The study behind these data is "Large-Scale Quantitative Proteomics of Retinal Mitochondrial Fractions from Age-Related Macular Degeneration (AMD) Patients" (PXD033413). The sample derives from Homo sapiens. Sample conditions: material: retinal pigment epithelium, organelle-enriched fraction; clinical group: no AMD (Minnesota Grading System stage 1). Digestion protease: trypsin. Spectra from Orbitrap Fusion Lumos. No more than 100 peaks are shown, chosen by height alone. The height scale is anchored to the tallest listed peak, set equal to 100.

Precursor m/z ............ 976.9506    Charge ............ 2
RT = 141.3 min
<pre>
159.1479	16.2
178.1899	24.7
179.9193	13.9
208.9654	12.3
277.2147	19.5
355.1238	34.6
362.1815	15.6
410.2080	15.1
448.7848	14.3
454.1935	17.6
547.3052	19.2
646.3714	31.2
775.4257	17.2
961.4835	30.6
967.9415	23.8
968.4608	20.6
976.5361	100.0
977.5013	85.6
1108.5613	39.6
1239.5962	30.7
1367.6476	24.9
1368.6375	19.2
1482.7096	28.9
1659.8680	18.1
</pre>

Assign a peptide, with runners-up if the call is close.
QQDVDQMFWEVMQLR
Confidence: 0.99

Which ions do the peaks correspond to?
  355.1238 b_3-NH3
  454.1935 b_4-NH3
  547.3052 y_4
  646.3714 y_5
  775.4257 y_6
  961.4835 y_7
  967.9415 parent-H2O++
  1108.5613 y_8
  1239.5962 y_9
  1367.6476 y_10
  1482.7096 y_11

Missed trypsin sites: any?
Count: 0.

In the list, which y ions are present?
y4, y5, y6, y7, y8, y9, y10 and y11.